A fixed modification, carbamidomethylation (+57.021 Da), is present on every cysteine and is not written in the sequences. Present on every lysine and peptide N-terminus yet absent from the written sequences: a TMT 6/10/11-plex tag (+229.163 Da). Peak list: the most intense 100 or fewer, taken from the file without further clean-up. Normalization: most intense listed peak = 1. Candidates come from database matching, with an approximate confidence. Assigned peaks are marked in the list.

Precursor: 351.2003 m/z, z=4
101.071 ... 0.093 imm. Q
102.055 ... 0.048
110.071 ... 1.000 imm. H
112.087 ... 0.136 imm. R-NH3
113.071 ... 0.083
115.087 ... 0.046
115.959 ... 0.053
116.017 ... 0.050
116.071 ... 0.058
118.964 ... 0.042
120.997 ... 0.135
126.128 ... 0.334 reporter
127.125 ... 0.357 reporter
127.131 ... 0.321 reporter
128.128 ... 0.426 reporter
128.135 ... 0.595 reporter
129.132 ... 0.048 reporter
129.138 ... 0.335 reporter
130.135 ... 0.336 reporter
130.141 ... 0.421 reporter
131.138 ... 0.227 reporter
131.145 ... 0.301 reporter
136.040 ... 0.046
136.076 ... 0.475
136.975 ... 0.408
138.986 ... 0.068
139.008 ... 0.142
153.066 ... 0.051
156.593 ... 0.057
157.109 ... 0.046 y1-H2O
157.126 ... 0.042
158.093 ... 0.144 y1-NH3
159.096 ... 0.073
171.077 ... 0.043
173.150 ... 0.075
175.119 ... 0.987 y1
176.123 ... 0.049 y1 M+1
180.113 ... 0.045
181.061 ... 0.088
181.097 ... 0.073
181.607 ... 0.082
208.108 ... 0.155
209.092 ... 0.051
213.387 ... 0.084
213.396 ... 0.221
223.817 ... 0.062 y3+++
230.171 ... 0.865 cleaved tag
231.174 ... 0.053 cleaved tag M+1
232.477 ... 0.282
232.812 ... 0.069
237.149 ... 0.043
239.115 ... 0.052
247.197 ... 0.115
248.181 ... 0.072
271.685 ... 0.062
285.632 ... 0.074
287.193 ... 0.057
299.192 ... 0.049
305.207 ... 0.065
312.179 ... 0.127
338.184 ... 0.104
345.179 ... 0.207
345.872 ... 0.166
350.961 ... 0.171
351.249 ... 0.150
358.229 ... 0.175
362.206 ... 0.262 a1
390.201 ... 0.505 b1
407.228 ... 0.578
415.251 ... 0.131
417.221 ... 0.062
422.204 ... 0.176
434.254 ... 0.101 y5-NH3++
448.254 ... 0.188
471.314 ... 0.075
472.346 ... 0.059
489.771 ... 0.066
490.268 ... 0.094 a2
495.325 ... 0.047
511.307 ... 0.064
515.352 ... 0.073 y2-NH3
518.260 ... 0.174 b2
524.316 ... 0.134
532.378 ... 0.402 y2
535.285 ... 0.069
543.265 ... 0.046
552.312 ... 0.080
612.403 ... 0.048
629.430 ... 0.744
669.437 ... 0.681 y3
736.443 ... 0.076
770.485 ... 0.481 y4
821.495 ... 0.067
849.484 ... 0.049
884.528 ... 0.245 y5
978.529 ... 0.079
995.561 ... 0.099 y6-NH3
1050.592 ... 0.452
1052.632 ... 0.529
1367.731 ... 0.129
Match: CQNTHKR
Assignment confidence: 99%
PTMs: only the fixed ones
Elemental formula: C52[13C]8H102N18[15N]2O16S
Theoretical neutral mass: 1400.7712 Da
Mass error: +0.6 ppm
Taxon: Homo sapiens
Residues whose order the peaks leave open: none

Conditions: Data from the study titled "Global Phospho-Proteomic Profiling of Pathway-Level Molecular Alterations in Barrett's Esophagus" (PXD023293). The sample is from Homo sapiens. The sample: material: esophageal biopsy; multiplexed: Barrett's esophagus, paired adjacent normal and non-Barrett's control biopsies. Digest: trypsin. The instrument used was Q Exactive HF-X. The peak lists were processed by MaxQuant, which moves fragments of known charge to their 1+ m/z.